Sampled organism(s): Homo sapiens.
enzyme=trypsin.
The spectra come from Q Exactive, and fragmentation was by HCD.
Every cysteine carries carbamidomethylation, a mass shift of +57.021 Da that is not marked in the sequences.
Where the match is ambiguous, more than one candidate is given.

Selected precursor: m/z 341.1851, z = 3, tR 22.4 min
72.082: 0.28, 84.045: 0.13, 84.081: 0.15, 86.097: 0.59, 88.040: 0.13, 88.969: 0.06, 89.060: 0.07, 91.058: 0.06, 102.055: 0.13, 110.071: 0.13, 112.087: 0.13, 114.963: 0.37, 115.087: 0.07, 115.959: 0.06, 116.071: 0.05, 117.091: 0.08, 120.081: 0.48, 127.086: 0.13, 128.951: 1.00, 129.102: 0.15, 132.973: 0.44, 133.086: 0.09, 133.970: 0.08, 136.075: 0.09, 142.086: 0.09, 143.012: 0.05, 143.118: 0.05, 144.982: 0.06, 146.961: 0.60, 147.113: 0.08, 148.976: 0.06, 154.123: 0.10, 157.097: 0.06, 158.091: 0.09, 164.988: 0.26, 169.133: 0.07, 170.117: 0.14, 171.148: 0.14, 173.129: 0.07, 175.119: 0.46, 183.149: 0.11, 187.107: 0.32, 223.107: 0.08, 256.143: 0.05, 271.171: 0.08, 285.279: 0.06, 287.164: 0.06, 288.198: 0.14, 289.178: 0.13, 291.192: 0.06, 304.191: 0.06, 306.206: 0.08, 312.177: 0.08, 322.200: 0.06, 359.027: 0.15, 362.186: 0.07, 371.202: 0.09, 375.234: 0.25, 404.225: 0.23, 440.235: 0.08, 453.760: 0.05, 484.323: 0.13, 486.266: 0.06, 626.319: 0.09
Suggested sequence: DVRFESIR
Conf.: firm, 99%
Molecular formula: C44H72N14O14
Monoisotopic mass: 1020.5352 Da
Mass error: -1.7 ppm
Explained intensity: 34%
Stretches of unproven order: F4-E5, S6-I7
Peak annotations: Imm-L/I 86.10 | Imm-F 120.08 | y1 175.12 | a2 187.11 | Imm-V 72.08 | y3 375.23 | y6^2+ 404.23 | Imm-R-NH3 112.09 | Imm-E 102.06 | Imm-E-H2O 84.05 | a1 88.04 | y1-NH3 158.09 | b3 371.20 | y4-H2O 486.27 | y7^2+ 453.76